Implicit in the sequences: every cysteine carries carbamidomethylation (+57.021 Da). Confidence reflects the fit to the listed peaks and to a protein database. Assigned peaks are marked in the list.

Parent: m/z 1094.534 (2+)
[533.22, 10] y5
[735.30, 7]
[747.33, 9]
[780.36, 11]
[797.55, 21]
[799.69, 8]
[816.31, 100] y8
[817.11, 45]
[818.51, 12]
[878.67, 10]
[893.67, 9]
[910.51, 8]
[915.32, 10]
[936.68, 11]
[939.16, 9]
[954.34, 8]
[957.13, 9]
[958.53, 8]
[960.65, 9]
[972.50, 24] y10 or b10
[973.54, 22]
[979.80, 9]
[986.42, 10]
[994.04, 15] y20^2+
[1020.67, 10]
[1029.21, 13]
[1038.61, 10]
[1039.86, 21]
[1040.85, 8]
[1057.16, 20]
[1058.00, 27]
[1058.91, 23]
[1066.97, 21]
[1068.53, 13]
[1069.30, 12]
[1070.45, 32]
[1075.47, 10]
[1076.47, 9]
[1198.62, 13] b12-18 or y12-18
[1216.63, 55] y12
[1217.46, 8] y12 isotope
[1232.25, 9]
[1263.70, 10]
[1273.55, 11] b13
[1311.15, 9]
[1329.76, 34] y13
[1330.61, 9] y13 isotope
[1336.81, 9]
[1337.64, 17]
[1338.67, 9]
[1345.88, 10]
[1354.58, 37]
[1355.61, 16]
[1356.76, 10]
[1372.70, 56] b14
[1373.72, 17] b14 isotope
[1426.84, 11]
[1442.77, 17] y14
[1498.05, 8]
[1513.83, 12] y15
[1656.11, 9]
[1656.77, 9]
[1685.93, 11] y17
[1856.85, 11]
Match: NSSITGDALIEDGVPADSLDAK
Conf.: firm, 99%
Modified residues: none
Elemental formula: C91H150N24O38
Monoisotopic mass: 2187.0543 Da
Backbone bonds with an ion: 9 of 21
From protein: AIG1-type G domain-containing protein (KP509_01G052900, A0A8T2VGX8)
Position in protein: 269-290

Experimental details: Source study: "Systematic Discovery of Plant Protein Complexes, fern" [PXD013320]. Biological source: Ceratopteris richardii. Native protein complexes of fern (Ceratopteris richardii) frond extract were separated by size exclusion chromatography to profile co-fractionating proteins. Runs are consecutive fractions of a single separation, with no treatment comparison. Frozen fronds powdered, extracted in Tris/NaCl/NP40 buffer, fractionated by SEC (BioSep SEC-s4000), SP3 bead digestion with trypsin, C18 desalting, Orbitrap Fusion data-dependent CID, 75 min gradient. Conditions of this sample: run type: fraction series; material: frond extract; extract: native extract, size exclusion chromatography. Protease for the digest: trypsin. Which instrument? Orbitrap Fusion. Expect fragment mass errors of up to 0.5 m/z.